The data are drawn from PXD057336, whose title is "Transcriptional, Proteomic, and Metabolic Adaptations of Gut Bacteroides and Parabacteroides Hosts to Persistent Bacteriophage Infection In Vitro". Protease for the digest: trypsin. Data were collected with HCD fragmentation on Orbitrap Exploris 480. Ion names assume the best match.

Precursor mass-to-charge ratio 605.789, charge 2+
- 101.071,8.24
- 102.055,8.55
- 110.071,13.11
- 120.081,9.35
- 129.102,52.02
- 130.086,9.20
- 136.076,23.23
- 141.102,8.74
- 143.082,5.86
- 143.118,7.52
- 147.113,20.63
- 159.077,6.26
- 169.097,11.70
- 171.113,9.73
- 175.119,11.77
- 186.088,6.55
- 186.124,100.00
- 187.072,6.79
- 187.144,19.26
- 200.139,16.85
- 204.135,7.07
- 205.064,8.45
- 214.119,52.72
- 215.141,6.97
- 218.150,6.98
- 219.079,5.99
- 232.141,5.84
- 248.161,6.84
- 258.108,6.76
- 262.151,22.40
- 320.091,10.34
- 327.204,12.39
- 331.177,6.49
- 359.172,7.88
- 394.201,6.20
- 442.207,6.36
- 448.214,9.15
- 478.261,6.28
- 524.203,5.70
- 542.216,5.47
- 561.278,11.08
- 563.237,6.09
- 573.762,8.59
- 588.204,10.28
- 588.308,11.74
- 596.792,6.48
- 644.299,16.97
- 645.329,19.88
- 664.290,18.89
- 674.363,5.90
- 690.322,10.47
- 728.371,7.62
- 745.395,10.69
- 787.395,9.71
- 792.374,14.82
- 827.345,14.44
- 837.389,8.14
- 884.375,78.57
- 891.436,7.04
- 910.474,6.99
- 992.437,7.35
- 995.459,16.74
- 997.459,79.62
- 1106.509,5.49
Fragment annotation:
ion	m/z
y1	175.119
y2	262.151
y4	448.214
y5	563.237
y6	664.290
y7	827.345
y8	884.375
y9	997.459
b2	214.119
b3	327.204
a2	186.124
LG-CO internal	143.118
DA-CO internal	159.077
LG internal	171.113
DA internal	187.072
imm. Y	136.076
Proposed peptide: NVLGYTDADSR
Chance of being right: 99%
Chemical formula: C50H79N15O20; Explained intensity: 48%; Backbone bonds with an ion: 8 of 10; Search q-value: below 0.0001; From protein: CTP synthase (pyrG, A0A6N2SFB1); Residues: 397-407; Taxon: Bacteroides intestinalis; Measured neutral mass: 1209.563 Da; Stretches of unproven order: N1-V2, A8-D9